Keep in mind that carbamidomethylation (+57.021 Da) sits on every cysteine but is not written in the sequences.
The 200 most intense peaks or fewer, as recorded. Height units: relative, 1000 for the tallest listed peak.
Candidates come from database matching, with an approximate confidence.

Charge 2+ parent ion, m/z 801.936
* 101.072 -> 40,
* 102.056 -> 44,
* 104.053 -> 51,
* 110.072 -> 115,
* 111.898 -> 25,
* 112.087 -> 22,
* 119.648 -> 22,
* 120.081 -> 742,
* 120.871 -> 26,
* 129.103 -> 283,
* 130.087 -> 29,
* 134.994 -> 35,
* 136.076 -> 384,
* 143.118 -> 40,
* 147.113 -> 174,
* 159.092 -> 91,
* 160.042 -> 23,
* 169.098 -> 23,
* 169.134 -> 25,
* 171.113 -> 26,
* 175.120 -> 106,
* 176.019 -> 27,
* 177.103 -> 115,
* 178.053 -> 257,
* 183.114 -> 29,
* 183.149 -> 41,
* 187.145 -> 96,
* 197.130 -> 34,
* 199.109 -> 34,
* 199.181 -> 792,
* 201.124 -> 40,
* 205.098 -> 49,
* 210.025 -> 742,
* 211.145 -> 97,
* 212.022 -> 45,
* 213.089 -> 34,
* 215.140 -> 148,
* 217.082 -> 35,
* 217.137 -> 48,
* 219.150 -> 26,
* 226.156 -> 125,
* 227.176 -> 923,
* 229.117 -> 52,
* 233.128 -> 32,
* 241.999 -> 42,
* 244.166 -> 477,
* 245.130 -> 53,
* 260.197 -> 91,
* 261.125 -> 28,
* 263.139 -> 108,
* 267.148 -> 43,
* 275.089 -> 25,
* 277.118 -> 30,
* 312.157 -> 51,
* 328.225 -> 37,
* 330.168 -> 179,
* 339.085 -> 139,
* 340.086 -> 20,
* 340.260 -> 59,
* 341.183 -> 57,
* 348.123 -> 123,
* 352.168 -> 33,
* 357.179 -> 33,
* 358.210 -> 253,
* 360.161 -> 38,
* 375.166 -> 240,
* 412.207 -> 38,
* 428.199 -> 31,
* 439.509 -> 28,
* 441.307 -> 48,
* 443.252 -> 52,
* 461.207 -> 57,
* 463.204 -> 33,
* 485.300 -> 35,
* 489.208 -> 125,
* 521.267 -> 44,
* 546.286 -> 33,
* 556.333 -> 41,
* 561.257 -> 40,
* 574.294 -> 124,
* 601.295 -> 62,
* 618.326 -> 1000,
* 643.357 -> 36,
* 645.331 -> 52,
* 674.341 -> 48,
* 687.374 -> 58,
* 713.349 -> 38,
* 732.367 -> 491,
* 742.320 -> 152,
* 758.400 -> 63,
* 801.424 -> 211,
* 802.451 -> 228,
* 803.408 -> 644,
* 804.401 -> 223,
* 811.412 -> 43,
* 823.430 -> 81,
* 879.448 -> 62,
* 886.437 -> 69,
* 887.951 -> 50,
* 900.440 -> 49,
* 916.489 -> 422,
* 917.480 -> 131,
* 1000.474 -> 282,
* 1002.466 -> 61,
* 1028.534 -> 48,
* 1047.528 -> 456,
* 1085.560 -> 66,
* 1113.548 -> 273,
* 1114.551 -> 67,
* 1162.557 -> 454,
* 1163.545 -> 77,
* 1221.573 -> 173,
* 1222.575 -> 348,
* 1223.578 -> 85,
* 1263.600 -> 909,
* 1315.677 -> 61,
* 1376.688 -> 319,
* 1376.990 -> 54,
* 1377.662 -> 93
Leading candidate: LLLTDMLANPYNPK
Probability correct: 90%
PTMs: none | Calculated mass: 1601.8487 Da | Bonds covered: 11 of 13 | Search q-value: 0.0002 | Source protein: ubiquitinyl hydrolase 1 (ACA1_234340, L8H3J5) | Position in protein: 875-888 | Precursor neutral mass: 1601.857 Da | Order not shown by the fragments: L7-A8
Interpreted peaks: y1 147.113, y2 244.166, y3 358.210, y4 521.267, y5 618.326, y6 732.367, y8 916.489, y9 1047.528, y10 1162.557, y11 1263.600, y12 1376.688, b2 227.176, b3 340.260, b4 441.307, b5 556.333, b6 687.374, y1-H2O 129.103, y1-NH3 130.087, y2-H2O 226.156, y3-NH3 341.183, y5-NH3 601.295, a2 199.181, int. LT-CO 187.145, int. LT-H2O 197.130, int. LT 215.140, int. TD 217.082, int. ML-CO 217.137, int. PY-CO 233.128, int. ML 245.130, int. PY 261.125, int. LTD-H2O 312.157, int. LLT 328.225, int. LTD 330.168, int. TDM 348.123, int. DML 360.161, int. NPY 375.166, int. LLTD 443.252, int. LTDM 461.207, int. NPYN 489.208, M immonium 104.053, Y immonium 136.076

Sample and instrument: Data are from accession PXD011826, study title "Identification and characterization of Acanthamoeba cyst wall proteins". The analysed material came from Acanthamoeba castellanii str. Neff. Recorded for this sample: strain: Neff; material: purified mature cyst walls. Proteins were cut into peptides with trypsin.